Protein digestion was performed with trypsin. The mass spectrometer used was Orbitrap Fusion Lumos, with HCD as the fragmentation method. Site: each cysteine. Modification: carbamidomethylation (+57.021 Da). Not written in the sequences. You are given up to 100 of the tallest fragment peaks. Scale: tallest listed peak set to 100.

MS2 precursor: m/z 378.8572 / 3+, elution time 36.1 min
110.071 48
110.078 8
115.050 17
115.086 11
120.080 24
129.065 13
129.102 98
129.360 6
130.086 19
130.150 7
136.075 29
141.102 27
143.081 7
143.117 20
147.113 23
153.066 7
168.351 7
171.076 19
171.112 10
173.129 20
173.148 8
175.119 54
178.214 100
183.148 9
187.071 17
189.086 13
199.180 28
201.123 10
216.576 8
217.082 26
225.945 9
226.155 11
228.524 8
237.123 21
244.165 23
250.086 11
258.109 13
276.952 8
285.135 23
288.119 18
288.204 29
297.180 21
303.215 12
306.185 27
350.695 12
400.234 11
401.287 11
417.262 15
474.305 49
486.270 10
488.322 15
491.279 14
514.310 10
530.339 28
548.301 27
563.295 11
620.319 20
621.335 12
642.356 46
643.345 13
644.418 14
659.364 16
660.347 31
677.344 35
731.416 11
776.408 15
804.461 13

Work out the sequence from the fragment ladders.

The neutral mass calculated from the precursor m/z 378.8572 and charge 3+ is 1133.550 Da.

y ions, from the C-terminus, starting at water plus a proton (19.018):
y1 175.119: +156.101 = R
y ion 417.262: +242.143 = a gap, perhaps E + L/I, or K + N
y ion 548.301: +131.039 = M
y ion 677.344: +129.043 = E
y ion 776.408: +99.064 = V
MH+ - last y ion: 358.15 = a stretch that the mass alone does not identify

b fragments, read from the N-terminus, starting with one proton (1.007):
b2 217.082: +216.075 = a gap, perhaps D + T, or E + S
b3 288.119: +71.037 = A

Given the precursor mass, the b ion at 288.119 and the y ion at 776.408 break bonds that are 71.04 apart: A

These singly charged ions give only part of the sequence: <216.075>AAVEM<242.143>R.

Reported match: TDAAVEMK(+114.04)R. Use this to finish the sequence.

The gap of 216.075 is TD, calculated 216.075.
The gap of 242.143 is K(+114.04), calculated 242.138.
Whole peptide: calculated 1133.550 Da, measured 1133.550.

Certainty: 99%
Labelled peaks: 175.119 y1, 189.086 a2, 217.082 b2, 288.119 b3, 400.234 y2-NH3, 417.262 y2, 548.301 y3, 677.344 y4, 776.408 y5